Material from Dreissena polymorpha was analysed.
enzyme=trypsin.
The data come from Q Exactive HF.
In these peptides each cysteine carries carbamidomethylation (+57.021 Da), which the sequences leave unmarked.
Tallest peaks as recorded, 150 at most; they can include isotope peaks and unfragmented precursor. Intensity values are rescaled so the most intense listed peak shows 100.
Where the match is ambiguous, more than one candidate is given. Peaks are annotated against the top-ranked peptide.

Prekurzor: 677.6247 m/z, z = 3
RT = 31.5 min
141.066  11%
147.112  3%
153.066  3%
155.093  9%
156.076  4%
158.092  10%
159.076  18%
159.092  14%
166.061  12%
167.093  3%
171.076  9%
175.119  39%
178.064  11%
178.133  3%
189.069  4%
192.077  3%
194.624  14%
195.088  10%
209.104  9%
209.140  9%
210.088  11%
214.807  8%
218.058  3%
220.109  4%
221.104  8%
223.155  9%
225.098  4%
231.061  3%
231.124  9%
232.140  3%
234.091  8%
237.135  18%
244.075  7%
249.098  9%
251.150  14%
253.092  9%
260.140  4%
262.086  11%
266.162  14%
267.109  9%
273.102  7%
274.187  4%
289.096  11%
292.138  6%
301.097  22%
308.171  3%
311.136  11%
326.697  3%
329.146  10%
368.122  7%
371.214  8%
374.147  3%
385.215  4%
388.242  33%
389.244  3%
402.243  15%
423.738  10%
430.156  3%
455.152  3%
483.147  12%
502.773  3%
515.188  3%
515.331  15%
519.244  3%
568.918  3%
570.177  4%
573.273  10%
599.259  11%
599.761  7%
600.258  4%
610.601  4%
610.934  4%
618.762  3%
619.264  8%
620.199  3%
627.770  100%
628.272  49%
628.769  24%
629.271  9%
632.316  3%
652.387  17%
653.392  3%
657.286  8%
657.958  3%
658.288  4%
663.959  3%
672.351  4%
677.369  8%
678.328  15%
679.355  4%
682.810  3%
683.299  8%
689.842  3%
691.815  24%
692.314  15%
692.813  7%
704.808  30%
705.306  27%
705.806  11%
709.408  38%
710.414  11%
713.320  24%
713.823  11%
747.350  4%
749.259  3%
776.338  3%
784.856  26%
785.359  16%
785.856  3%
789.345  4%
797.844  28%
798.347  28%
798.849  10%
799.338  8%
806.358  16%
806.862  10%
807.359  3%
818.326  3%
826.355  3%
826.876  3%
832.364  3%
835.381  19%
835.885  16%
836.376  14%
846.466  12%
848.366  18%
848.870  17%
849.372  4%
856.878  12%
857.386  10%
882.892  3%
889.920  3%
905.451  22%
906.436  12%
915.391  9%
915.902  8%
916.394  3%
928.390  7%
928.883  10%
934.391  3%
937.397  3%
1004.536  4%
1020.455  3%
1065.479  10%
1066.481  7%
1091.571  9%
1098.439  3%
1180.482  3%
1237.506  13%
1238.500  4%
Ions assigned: 627.770 y11(2+) | 628.272 y11(2+) 13C | 175.119 y1 | 388.242 y3 | 704.808 y12-17(2+) | 797.844 y13-17(2+) | 798.347 y13-17(2+) 13C | 705.306 y12-17(2+) 13C | 628.769 y11(2+) 13C2 | 713.320 y12(2+) | 301.097 b3-18 | 848.366 y14-17(2+) | 159.076 b2 | 848.870 y14-17(2+) 13C | 806.358 y13(2+) | 159.092 immonium W | 194.624 y3(2+) | 1237.506 y11-17 | 856.878 y14(2+) | 713.823 y12(2+) 13C | 262.086 internal TC | 141.066 b2-18 | 599.259 y10(2+) | 705.806 y12-17(2+) 13C2 | 857.386 y14(2+) 13C | 573.273 y5-17 | 798.849 y13-17(2+) 13C2 | 158.092 y1-17 | 806.862 y13(2+) 13C | 928.883 b16(2+) | 629.271 y11(2+) 13C3 | 234.091 internal TC-28 | 619.264 internal CTWK[Carbamyl] | 371.214 y3-17 | 244.075 internal TC-18 | 928.390 y15-17(2+) | 599.761 y10(2+) 13C | 600.258 y10(2+) 13C2 | 1238.500 y11-17 13C | 849.372 y14-17(2+) 13C2 | 389.244 y3 13C | 807.359 y13(2+) 13C2 | 1020.455 y9-17 | 1180.482 y10-17 | 519.244 y9(2+) | 218.058 internal GC | 618.762 y11-18(2+)
Best hit: GTCTWK[Carbamyl]GCSTCVSDGRR
Match probability: 90%
Close rivals: none in contention
Calculated monoisotopic mass: 2029.8517 Da; Error: +0.3 ppm; Share of listed intensity explained: 48%; Cleavages seen: 9 of 16; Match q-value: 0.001; Measured neutral mass: 2029.852 Da; Order not fixed by the main ion series: G1-T2, S9-D14, G15-R16